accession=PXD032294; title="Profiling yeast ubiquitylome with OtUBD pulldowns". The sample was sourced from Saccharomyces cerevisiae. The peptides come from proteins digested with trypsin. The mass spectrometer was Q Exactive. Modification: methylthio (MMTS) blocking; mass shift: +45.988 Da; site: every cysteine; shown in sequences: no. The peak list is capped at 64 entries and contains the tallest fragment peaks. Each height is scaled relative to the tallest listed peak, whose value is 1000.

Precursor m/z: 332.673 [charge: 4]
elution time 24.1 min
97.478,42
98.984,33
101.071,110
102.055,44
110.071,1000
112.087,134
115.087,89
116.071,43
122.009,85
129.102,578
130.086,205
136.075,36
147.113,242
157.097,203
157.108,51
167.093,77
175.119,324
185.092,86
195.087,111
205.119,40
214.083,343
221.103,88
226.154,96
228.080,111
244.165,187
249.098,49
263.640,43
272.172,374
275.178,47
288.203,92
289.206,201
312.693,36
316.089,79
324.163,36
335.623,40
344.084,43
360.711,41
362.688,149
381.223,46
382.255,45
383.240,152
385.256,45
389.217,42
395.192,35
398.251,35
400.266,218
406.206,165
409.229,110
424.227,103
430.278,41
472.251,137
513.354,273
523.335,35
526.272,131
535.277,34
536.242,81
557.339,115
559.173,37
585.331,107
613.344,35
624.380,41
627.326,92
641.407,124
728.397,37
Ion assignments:
147.113	y1+
244.165	y2+
400.266	y3+
513.354	y4+
641.407	y5+
129.102	y1-H2O+
130.086	y1-NH3+
226.154	y2-H2O+
382.255	y3-H2O+
383.240	y3-NH3+
624.380	y5-NH3+
312.693	y5-NH3++
228.080	b4-NH3++
335.623	b6-NH3++
344.084	int(CGH)
398.251	int(QLR)
101.071	imm Q
110.071	imm H
112.087	imm R-NH3
Sequences that fit:
1) KCGHTNQLRPK (99%)
Modified residues: only the fixed ones
Chemical formula: C54H94N20O15S2
Backbone bonds with an ion: 5 of 10
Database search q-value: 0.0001
Species: Saccharomyces cerevisiae
Order not fixed by the main ion series: K1-N6